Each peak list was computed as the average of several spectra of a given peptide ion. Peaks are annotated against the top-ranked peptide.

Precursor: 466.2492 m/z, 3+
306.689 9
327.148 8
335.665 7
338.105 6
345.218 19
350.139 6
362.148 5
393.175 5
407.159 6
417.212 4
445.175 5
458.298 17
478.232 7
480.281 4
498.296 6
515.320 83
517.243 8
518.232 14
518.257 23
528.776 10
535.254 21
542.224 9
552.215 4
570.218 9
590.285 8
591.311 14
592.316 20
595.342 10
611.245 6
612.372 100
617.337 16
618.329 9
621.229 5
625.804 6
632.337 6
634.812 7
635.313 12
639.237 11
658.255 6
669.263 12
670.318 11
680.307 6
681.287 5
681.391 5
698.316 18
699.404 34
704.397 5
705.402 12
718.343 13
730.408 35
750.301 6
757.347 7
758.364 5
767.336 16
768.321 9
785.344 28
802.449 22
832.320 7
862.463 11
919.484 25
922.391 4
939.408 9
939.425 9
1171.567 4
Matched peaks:
y_3 +GIR	345.22
y_4 +I	458.30
y_5 +G	515.32
y_6 +P	612.37
y_6(2+)	306.69
y_7 +S	699.40
y_8 +Y	862.46
y_9 +G	919.48
y_10(2+) +H	528.78
y_11 +D	1171.57
y_12(2+) +P	634.81
b_4	478.23
b_5 +G	535.25
b_6 +Y	698.32
b_7 +S	785.34
b_7(2+)	393.18
b_9 +PG	939.43
y_5-NH3	498.30
y_6-NH3	595.34
y_7-H2O	681.39
y_12-H2O(2+)	625.80
b_5-H2O	517.24
b_5-NH3	518.23
b_6-H2O	680.31
b_6-NH3	681.29
b_7-H2O	767.34
b_7-NH3	768.32
b_9-NH3	922.39
a_6	670.32
a_7	757.35
int. PDH	350.14
int. PDHG	407.16
int. HGYS	445.18
int. PDHGY	570.22
Top hit: KPDHGYSPGIGIR, probability 0.99
Modifications: none
Theoretical neutral mass: 1395.7259 Da
Bonds covered: 10 of 12

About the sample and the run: This one is from Zea mays. Precursors were fragmented using CID.